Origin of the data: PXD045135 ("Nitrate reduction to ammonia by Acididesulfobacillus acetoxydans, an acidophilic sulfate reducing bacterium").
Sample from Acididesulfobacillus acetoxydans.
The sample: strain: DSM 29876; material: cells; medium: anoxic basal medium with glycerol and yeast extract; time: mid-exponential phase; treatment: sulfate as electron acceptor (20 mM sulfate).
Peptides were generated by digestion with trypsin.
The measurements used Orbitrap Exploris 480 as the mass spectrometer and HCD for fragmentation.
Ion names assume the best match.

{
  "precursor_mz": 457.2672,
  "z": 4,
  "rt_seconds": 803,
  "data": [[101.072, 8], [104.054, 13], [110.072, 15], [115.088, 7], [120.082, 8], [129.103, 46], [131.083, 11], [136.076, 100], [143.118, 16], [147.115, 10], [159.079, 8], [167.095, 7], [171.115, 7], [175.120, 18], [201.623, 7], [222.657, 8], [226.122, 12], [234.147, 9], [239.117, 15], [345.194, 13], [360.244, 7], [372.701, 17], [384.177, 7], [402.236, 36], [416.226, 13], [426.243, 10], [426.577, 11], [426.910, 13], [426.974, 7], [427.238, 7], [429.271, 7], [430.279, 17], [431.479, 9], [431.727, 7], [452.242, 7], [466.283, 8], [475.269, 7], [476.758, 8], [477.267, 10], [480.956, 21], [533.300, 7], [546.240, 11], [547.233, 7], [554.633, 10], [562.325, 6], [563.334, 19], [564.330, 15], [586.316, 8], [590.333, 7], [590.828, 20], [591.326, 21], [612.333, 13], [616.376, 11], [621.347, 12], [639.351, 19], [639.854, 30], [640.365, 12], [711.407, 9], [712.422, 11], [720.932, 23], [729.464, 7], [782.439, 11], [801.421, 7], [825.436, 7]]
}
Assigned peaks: y1 (147.12); y2 (234.15); y4 (402.24); y4++ (201.62); y6 (616.38); y7 (729.46); y8++ (429.27); y13++ (720.93); y13+++ (480.96); b2 (159.08); y1-H2O (129.10); y7-NH3 (712.42); a2 (131.08); imm. Q (101.07)
Candidate: TGLNPQTKEKITIPASK (99%)
Modified residues: none; Calculated monoisotopic mass: 1825.0309 Da; Error: +4.8 ppm; Share of listed intensity explained: 25%; Bonds covered: 8 of 16; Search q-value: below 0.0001; Protein: Bacterial DNA-binding protein (DEACI_0534, A0A8S0X396); Species: Acididesulfobacillus acetoxydans